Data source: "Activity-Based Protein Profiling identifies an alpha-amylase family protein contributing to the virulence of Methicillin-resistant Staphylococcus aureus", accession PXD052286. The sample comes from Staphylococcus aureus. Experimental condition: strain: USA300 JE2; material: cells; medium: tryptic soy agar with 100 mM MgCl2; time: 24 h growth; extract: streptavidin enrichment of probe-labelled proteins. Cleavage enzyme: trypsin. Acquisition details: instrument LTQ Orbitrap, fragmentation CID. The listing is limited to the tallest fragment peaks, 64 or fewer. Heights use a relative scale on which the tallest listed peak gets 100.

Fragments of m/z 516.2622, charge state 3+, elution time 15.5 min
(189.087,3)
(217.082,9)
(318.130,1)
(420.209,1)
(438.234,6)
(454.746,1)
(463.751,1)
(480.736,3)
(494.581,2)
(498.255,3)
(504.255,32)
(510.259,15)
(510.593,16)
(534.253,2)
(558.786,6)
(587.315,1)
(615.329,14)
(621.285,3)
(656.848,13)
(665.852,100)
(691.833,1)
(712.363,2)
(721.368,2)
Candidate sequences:
  SETIRPELSNASDK 0.99
Formula: C63H107N19O26
Bonds covered: 7 of 13
Protein's organism: Staphylococcus aureus
Observed mass: 1545.765 Da
Identified fragments:
(189.087,3) "a2"
(217.082,9) "b2"
(318.130,1) "b3"
(420.209,1) "y4"
(438.234,6) "n/a"
(454.746,1) "b8-H2O++"
(463.751,1) "b8++"
(480.736,3) "y9++"
(494.581,2) "n/a"
(498.255,3) "n/a"
(504.255,32) "n/a"
(510.259,15) "precursor-H2O+++"
(510.593,16) "precursor-H2O+++ isotope"
(534.253,2) "y5"
(558.786,6) "y10++"
(587.315,1) "b5"
(615.329,14) "y11++"
(621.285,3) "y6"
(656.848,13) "y12-H2O++"
(665.852,100) "y12++"
(691.833,1) "b13-H2O++"
(712.363,2) "n/a"
(721.368,2) "y13-H2O++"